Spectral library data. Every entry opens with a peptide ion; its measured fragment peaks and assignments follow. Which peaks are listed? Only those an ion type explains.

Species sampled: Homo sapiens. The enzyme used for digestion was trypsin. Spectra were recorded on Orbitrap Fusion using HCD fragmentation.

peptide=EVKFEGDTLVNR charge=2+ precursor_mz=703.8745
m/z:120.082, i:29, ion:immonium F
m/z:175.120, i:85, ion:y1
m/z:302.099, i:14, ion:int(EGD)
m/z:486.273, i:15, ion:b4-H2O
m/z:504.284, i:15, ion:b4
m/z:589.814, i:21, ion:y10^2
m/z:602.364, i:29, ion:y5
m/z:633.329, i:33, ion:b5
m/z:694.865, i:13, ion:prec-H2O^2
m/z:695.357, i:10, ion:prec-NH3^2
m/z:717.391, i:10, ion:y6
m/z:774.414, i:52, ion:y7
m/z:903.456, i:69, ion:y8
m/z:1050.526, i:100, ion:y9
Match probability: 0.99

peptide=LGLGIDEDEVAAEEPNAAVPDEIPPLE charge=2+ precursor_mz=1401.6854
m/z:195.114, i:1, ion:int(PP)
m/z:211.144, i:3, ion:int(IP)
m/z:261.147, i:1, ion:y2
m/z:308.199, i:3, ion:int(IPP)
m/z:342.131, i:4, ion:int(PDE)
m/z:354.179, i:1, ion:int(PNAA)
m/z:358.200, i:8, ion:y3
m/z:437.242, i:1, ion:y4-H2O
m/z:453.248, i:3, ion:int(PNAAV)
m/z:455.252, i:100, ion:y4
m/z:552.266, i:2, ion:int(PDEIP)
m/z:568.337, i:1, ion:y5
m/z:813.394, i:1, ion:b8
m/z:909.459, i:10, ion:y8
m/z:924.430, i:2, ion:b9-H2O
m/z:942.448, i:2, ion:b9
m/z:1008.532, i:1, ion:y9
m/z:1023.504, i:1, ion:b10-H2O
m/z:1041.514, i:3, ion:b10
m/z:1112.549, i:2, ion:b11
m/z:1183.586, i:2, ion:b12
m/z:1294.625, i:1, ion:b13-H2O
m/z:1295.631, i:1, ion:b13-H2O iso1
m/z:1312.629, i:2, ion:b13
m/z:1313.638, i:3, ion:b13 iso1
m/z:1361.702, i:1, ion:y13
m/z:1362.709, i:1, ion:y13 iso1
m/z:1423.670, i:1, ion:b14-H2O
m/z:1424.666, i:2, ion:b14-H2O iso1
m/z:1441.672, i:4, ion:b14
m/z:1442.677, i:6, ion:b14 iso1
m/z:1723.817, i:1, ion:b17
m/z:1876.916, i:1, ion:b19-NH3
m/z:1893.943, i:2, ion:b19
Match probability: 0.99